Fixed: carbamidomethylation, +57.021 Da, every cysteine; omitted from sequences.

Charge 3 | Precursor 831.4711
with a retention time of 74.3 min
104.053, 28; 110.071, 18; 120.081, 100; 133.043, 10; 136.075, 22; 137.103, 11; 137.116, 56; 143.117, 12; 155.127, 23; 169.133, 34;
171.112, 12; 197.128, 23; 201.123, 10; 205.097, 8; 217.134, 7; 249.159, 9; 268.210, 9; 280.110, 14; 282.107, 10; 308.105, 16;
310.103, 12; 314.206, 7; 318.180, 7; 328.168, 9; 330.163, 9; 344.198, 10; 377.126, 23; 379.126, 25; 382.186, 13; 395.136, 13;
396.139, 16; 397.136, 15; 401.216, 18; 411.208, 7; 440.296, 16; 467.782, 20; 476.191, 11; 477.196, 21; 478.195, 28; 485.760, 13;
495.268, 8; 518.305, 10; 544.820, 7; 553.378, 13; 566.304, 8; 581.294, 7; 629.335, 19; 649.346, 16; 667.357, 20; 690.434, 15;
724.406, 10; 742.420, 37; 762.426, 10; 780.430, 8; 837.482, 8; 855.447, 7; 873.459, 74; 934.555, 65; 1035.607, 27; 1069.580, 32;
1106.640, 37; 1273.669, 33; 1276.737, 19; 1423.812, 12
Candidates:
#1 K[Label:13C(6)15N(2)]YETVIMPVFGIATPFHIATIK[Label:13C(6)15N(2)]: 0.99
Mods: a heavy SILAC label on K1 and a heavy SILAC label on K22; Matched intensity: 76%; Bond coverage: 15 of 21; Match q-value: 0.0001; Neutral mass: 2491.391 Da
Annotation: 104.053 -> Imm-M, 110.071 -> Imm-H, 120.081 -> Imm-F, 136.075 -> Imm-Y, 137.116 -> y(1)-H2O+, 143.117 -> internal-GI-CO, 155.127 -> y(1)+, 169.133 -> internal-PV-CO, 171.112 -> internal-GI, 197.128 -> internal-PV, 201.123 -> internal-TV, 205.097 -> internal-FG, 268.210 -> y(2)+, 314.206 -> internal-TVI, 318.180 -> internal-FGI, 328.168 -> internal-MPV, 330.163 -> internal-ETV, 344.198 -> internal-VIM, 382.186 -> internal-PFH, 401.216 -> internal-PVFG, 411.208 -> b(3)-H2O+, 440.296 -> y(4)+, 467.782 -> y(8)++, 485.760 -> b(8)++, 495.268 -> internal-PFHI, 518.305 -> y(9)++, 544.820 -> y(10)-H2O++, 553.378 -> y(5)+, 566.304 -> internal-PFHIA, 629.335 -> b(5)+, 667.357 -> internal-PFHIAT, 690.434 -> y(6)+, 724.406 -> b(6)-H2O+, 742.420 -> b(6)+, 855.447 -> b(7)-H2O+, 873.459 -> b(7)+, 934.555 -> y(8)+, 1035.607 -> y(9)+, 1069.580 -> b(9)+, 1106.640 -> y(10)+, 1273.669 -> b(11)+, 1276.737 -> y(12)+, 1423.812 -> y(13)+

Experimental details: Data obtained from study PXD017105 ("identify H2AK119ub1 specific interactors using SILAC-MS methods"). Species of origin: Homo sapiens. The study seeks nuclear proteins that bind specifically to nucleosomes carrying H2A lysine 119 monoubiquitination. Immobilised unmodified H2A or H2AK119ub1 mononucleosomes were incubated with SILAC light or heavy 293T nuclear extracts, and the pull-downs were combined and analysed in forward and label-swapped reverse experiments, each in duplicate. Recorded for this sample: strain: HEK293T; material: nuclear extract pull-down; extract: mononucleosome pull-down, in-gel digest; bait: H2AK119ub1 mononucleosome and unmodified H2A mononucleosome mixed. Digest: trypsin. Acquisition: HCD on Q Exactive.